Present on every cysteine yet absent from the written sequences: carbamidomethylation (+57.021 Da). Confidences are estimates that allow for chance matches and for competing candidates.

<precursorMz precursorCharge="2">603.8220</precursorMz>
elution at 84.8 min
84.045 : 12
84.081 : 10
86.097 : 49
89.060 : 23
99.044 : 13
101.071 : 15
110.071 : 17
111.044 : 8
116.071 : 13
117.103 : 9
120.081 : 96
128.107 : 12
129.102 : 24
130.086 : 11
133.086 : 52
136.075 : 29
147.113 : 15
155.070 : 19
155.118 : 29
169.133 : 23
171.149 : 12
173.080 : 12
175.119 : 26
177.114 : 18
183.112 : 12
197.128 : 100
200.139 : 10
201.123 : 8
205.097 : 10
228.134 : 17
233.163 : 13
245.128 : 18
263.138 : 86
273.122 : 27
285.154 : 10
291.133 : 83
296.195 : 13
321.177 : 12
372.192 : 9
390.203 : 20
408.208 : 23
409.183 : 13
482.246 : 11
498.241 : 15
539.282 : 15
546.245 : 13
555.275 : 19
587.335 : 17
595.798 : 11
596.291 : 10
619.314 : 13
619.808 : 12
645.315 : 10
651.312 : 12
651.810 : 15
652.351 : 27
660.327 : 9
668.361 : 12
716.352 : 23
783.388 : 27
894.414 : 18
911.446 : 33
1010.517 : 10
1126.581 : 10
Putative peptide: [Delta:H(2)C(2)]-LGVQDLFSSSK (confidence 85%) / something unlisted (confidence 15%)
Backbone bonds with an ion: 8 of 10
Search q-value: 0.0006
Measured neutral mass: 1205.629 Da
Residues whose order the peaks leave open: L1-G2
Marked peaks:
197.128,b2
120.081,immonium F
86.097,immonium L/I
911.446,y8
783.388,y7
129.102,y1-H2O
408.208,y4
169.133,a2
555.275,y5
894.414,y8-NH3
147.113,y1
101.071,immonium Q
539.282,b5
296.195,b3
321.177,y3
84.045,immonium Q-NH3
668.361,y6
130.086,y1-NH3
84.081,immonium K-NH3
1010.517,y9
285.154,internal-GVQ

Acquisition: The biological material was derived from Mus musculus. Experimental condition: strain: C57BL/6; material: jejunum enterocytes. Enzymatic digestion was performed using trypsin. Ion dissociation was performed by HCD.